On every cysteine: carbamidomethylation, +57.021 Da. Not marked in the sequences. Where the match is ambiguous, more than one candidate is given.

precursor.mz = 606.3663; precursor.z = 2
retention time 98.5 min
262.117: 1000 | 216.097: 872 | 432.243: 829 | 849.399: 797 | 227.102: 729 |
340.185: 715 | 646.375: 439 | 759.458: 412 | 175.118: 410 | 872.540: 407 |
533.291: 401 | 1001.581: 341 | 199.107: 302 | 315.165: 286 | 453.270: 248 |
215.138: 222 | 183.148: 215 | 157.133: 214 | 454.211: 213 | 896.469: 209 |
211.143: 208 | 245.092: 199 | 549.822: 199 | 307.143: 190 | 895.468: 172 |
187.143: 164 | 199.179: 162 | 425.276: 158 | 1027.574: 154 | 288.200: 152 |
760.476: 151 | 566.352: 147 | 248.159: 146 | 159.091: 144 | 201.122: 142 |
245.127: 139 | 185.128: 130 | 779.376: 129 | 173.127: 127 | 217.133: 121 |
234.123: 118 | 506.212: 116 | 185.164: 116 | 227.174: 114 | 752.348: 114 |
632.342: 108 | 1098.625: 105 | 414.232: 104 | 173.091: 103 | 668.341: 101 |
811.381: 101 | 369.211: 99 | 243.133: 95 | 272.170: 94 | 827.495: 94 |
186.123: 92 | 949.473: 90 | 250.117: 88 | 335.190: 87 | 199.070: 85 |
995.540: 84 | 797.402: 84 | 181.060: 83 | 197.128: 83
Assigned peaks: y(2) at 248.159 | y(3) at 335.190 | y(4) at 432.243 | y(5) at 533.291 | y(6) at 646.375 | y(7) at 759.458 | y(8) at 872.540 | y(9) at 1001.581 | y(10)^2+ at 549.822 | b(2) at 211.143 | b(3) at 340.185 | b(4) at 453.270 | b(5) at 566.352 | y(4)-H2O at 414.232 | a(2) at 183.148 | a(4) at 425.276
Assignment: LPELLITPSTK (0.99)
Molecular formula: C56H98N12O17
Calculated mass: 1210.7173 Da
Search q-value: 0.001

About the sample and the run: Digest: trypsin. Tandem mass spectra were obtained on Q Exactive.